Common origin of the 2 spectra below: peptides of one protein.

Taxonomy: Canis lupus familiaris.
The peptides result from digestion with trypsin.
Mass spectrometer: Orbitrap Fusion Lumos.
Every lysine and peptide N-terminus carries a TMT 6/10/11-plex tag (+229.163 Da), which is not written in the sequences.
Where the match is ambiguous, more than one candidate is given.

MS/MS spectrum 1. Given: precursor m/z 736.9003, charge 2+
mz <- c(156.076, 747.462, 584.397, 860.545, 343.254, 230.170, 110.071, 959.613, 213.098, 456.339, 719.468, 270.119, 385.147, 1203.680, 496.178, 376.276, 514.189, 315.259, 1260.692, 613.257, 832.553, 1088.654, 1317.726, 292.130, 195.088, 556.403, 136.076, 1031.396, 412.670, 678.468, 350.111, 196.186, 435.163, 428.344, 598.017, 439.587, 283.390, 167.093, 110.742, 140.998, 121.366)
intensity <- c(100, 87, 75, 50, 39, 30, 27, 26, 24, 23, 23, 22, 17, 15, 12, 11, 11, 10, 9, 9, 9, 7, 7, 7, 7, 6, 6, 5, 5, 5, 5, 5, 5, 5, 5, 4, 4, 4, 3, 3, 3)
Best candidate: LIQYIVEDGGH - 99%
Ions assigned: 110.071 imm. H | 136.076 imm. Y | 156.076 y1 | 195.088 y2-H2O | 213.098 y2 | 230.170 intact tag | 270.119 y3 | 292.130 int. QY | 315.259 a1 | 343.254 b1 | 385.147 y4 | 428.344 a2 | 456.339 b2 | 496.178 y5-H2O | 514.189 y5 | 556.403 a3 | 584.397 b3 | 613.257 y6 | 719.468 a4 | 747.462 b4 | 832.553 a5 | 860.545 b5 | 959.613 b6 | 1088.654 b7 | 1203.680 b8 | 1317.726 b10

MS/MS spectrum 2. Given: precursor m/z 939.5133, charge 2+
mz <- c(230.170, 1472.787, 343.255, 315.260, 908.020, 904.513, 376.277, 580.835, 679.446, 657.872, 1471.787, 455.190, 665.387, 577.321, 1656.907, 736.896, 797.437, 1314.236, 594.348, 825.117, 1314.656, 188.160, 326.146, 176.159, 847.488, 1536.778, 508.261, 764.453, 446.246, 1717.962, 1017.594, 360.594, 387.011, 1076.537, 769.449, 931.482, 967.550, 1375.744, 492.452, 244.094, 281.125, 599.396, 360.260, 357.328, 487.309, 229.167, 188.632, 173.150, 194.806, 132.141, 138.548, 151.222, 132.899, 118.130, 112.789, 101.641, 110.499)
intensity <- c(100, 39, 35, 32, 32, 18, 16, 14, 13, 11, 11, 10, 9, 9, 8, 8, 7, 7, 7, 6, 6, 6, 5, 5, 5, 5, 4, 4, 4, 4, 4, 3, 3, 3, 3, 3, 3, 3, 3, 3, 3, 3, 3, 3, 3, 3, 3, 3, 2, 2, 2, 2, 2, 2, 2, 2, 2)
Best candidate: LPGGNEIGM[Oxidation]VAW[Dioxidation]K - 90%
Ions assigned: 230.170 intact tag | 315.260 a1 | 326.146 int. PGGN | 343.255 b1 | 376.277 y1 | 455.190 int. PGGNE | 577.321 y2-NH3 | 594.348 y2 | 665.387 y3 | 764.453 y4 | 769.449 a6 | 797.437 b6 | 847.488 y5-CH4SO | 904.513 y6-CH4SO | 967.550 b8 | 1017.594 y7-CH4SO | 1471.787 y12-CH4SO

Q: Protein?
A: Acetyl-CoA carboxylase 1 (ACACA, A0A8C0RX08).